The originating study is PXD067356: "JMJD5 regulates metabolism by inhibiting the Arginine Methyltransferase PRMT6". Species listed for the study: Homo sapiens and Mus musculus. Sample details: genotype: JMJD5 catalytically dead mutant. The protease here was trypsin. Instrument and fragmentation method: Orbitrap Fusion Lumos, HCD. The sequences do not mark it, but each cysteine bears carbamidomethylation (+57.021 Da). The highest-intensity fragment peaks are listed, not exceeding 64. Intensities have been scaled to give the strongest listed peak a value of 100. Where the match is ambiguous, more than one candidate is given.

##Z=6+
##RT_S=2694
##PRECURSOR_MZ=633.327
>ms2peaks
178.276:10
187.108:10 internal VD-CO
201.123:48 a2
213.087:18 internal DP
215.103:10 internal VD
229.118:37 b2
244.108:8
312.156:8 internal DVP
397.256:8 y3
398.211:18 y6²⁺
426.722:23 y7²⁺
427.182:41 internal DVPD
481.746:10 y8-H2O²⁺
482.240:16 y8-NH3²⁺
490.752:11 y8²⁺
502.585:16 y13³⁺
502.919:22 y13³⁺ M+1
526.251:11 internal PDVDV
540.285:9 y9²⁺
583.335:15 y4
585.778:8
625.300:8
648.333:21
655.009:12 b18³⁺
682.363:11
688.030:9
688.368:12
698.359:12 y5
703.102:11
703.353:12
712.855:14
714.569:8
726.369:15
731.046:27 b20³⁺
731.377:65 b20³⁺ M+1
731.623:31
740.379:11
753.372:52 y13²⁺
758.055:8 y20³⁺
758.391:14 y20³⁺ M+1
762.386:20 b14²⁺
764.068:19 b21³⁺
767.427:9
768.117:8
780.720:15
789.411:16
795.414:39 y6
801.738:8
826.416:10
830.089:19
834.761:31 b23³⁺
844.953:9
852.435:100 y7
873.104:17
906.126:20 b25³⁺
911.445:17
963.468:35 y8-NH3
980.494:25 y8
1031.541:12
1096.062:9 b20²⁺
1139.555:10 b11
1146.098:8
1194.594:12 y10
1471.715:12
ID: VEGDLKGPEVDIRDPKVDIDVPDVDVQGPDWHLK
Reliability: high, 90%
Not ruled out: nothing close
Calculated mass: 3793.9163 Da
Bond coverage: 15 of 33
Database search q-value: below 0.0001
Source protein: Neuroblast differentiation-associated protein AHNAK (AHNAK, Q09666)
Position in protein: 4618-4651
Measured neutral mass: 3793.918 Da
Order not fixed by the main ion series: V1-E2, G3-D11, I12-D14, P15-D18, I19-D20, P22-D23, H32-K34